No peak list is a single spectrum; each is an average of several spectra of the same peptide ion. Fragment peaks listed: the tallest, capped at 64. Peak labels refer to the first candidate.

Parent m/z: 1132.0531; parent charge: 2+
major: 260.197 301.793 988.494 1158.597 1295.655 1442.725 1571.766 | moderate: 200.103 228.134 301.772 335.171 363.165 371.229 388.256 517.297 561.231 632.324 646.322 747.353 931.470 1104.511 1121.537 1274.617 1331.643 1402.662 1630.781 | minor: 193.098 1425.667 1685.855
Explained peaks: 988.494 is y9, 260.197 is y2, 632.324 is y5, 517.297 is y4, 335.171 is a4, 1104.511 is b10, 747.353 is y6, 388.256 is y3, 363.165 is b4, 200.103 is b3, 931.470 is y8, 371.229 is y3-17, 561.231 is b6-17, 228.134 is internal-NI, 1685.855 is y14
Candidates:
1. AAGYTNIEFHK[Carbamyl]GALDDEQLK (0.99)
Elemental formula: C99H151N27O34; Matched intensity: 49%; Protein match: D-3-phosphoglycerate dehydrogenase (serA, P0A9T0); Position in protein: 29-48; Organism: Escherichia coli; Order not shown by the fragments: A1-G3, T5-N6, I7-H10, A13-L14, L19-K20

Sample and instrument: Material from Escherichia coli was analysed. Fragment ions were generated by HCD.